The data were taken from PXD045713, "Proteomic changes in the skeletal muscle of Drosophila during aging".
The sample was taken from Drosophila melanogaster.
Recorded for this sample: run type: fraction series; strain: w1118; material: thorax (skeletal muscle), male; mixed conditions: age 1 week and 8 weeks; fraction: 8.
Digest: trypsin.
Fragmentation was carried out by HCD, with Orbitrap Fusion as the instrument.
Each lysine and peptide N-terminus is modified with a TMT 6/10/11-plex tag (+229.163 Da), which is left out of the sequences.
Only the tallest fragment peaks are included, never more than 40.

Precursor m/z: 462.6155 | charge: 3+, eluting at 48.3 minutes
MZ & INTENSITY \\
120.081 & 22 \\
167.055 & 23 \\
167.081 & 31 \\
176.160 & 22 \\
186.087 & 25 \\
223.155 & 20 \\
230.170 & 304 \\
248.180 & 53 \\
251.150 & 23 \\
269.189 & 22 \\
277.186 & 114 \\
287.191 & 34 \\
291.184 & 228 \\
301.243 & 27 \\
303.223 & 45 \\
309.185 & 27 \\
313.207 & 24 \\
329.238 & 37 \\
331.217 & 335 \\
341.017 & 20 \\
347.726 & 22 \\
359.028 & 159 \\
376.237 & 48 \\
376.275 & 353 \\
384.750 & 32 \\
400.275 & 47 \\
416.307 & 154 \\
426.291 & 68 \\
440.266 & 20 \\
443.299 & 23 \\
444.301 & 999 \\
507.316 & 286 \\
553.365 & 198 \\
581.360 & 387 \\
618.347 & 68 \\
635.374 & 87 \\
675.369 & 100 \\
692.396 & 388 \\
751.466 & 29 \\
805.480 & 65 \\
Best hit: TLHLGQMK, firm
Modified residues: only the fixed ones
Molecular formula: C56[13C]8H110N14[15N]2O15S
Calculated monoisotopic mass: 1384.8266 Da
Precursor error: -1.4 ppm
Bond coverage: 7 of 7
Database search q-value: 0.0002
Neutral mass: 1384.825 Da
Stretches of unproven order: none
Ion assignments:
376.275 y1
507.316 y2
635.374 y3
692.396 y4
805.480 y5
331.217 b1
444.301 b2
581.360 b3
291.184 b3²⁺
347.726 b4²⁺
751.466 b5
376.237 b5²⁺
440.266 b6²⁺
618.347 y3-NH3
675.369 y4-NH3
426.291 b2-H2O
303.223 a1
416.307 a2
553.365 a3
186.087 internal GQ
223.155 internal LH-CO
251.150 internal LH
230.170 whole tag